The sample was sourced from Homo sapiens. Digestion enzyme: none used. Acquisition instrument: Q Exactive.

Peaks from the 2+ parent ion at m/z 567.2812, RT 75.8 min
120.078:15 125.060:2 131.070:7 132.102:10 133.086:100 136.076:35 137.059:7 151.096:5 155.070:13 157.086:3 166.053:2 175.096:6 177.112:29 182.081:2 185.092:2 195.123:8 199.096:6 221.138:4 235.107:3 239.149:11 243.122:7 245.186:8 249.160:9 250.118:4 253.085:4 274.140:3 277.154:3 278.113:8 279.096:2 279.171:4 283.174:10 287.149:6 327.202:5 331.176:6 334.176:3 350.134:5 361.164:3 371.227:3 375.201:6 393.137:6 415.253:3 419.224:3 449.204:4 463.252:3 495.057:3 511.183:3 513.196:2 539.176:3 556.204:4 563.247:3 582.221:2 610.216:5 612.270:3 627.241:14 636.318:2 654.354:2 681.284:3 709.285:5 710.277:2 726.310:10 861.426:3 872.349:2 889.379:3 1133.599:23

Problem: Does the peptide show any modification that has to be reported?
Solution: None to report.

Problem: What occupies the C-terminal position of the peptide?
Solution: Leucine or isoleucine (L/I)

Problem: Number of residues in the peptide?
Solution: Peptide length = 9 residues.

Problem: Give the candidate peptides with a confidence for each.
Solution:
1) NYDYAVYLL: 0.99

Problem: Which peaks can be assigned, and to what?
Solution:
ion	m/z
y(1)	132.102
Y immonium	136.076
y(2)	245.186
a(2)	250.118
b(2)	278.113
internal-YAV	334.176
internal-DYA	350.134
b(3)	393.137
internal-DYAV	449.204
internal-YDYA	513.196
b(4)-NH3	539.176
b(4)	556.204
b(5)-NH3	610.216
b(5)	627.241
b(6)-NH3	709.285
b(6)	726.310
b(7)-NH3	872.349
b(7)	889.379

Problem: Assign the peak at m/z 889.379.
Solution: The peak at m/z 889.379 is the ion b(7), which here means the first 7 residues (NYDYAVY), charge 1+.

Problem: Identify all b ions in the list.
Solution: b2, b3, b4, b5, b6 and b7.